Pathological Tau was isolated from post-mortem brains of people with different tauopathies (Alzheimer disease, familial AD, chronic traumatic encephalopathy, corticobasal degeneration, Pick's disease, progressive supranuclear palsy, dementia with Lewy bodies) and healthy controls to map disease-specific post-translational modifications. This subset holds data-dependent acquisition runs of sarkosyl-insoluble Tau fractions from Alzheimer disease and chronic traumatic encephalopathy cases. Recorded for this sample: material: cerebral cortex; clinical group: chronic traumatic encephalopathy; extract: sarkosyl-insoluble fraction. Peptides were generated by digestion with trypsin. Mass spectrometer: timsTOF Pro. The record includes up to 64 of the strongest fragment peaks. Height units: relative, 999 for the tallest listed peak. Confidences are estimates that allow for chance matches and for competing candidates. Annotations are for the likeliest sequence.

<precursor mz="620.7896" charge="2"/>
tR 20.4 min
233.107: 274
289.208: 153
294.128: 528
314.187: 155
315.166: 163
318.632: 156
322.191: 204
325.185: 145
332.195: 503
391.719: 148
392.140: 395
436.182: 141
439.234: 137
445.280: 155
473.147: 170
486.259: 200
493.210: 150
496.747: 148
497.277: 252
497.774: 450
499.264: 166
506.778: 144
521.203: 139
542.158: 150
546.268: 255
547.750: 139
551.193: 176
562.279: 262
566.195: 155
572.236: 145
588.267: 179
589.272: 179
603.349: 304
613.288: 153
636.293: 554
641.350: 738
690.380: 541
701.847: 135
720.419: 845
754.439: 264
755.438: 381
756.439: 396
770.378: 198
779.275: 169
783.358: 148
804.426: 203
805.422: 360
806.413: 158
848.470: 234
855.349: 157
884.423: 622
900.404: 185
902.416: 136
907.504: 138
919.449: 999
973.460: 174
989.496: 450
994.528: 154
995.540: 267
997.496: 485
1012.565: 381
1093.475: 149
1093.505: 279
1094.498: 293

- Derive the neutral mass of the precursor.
  M = (m/z − 1.00728) × 2 = 1239.565 Da.

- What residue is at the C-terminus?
  Lysine, symbol K.

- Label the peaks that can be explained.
  y3 = 332.195 | y4 = 445.280 | y6 = 603.349 | y7 = 690.380 | y8 = 804.426 | y9 = 919.449 | y10 = 1093.505 | b4 = 551.193 | y3-H2O = 314.187 | y3-NH3 = 315.166 | y9-NH3 = 902.416 | b7-NH3 = 779.275 | a2 = 294.128

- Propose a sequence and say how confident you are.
  FC(+71.04)DNSSAIQGK (99%)

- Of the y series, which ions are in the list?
  y3, y4, y6, y7, y8, y9 and y10.

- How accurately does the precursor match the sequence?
  Calculated m/z: 620.7850; error: +7.5 ppm.